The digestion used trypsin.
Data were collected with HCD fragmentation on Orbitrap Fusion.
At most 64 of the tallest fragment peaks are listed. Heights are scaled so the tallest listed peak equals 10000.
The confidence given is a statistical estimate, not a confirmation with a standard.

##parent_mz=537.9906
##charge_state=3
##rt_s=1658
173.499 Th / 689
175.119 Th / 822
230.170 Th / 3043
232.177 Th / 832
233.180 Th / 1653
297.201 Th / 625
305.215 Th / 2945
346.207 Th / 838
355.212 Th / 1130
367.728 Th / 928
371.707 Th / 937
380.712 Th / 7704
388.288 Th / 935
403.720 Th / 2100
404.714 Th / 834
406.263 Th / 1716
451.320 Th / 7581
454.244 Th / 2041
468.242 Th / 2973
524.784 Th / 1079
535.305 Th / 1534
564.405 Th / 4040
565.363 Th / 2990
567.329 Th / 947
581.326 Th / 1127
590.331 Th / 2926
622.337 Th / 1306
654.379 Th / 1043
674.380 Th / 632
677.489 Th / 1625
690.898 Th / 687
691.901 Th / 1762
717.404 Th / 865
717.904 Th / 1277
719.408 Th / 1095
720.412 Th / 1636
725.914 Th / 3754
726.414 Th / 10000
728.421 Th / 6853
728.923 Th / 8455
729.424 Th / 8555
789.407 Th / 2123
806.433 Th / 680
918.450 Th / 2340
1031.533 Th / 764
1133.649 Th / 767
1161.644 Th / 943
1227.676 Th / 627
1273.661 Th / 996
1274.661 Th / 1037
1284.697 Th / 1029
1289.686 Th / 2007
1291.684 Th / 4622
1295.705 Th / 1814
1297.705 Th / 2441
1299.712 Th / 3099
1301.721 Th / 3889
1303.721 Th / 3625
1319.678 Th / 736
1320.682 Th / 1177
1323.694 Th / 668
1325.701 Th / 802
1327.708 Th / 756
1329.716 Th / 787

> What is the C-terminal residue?
Lysine [K].

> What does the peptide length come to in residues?
8 residues long.

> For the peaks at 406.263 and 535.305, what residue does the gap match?
The peaks are 129.042 apart, matching glutamate (E) with residue mass 129.043.

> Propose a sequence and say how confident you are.
[+304.2071]-TERDELLK[+304.2071]
Probability correct: 99%

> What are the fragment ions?
cleaved tag 305.22, b3^2 346.21, b4^2 403.72, b1 406.26, y1 451.32, b5^2 468.24, b6^2 524.78, b2 535.31, y2 564.41, b7^2 581.33, b3-17 674.38, y3 677.49, b4-17 789.41, b4 806.43, b5-17 918.45, b6-17 1031.53, a7 1133.65, b7 1161.64

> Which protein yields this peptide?
Programmed cell death 6-interacting protein (Pdcd6ip, Q9QZA2), residues 705 to 712.

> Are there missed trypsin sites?
1 missed: after R3.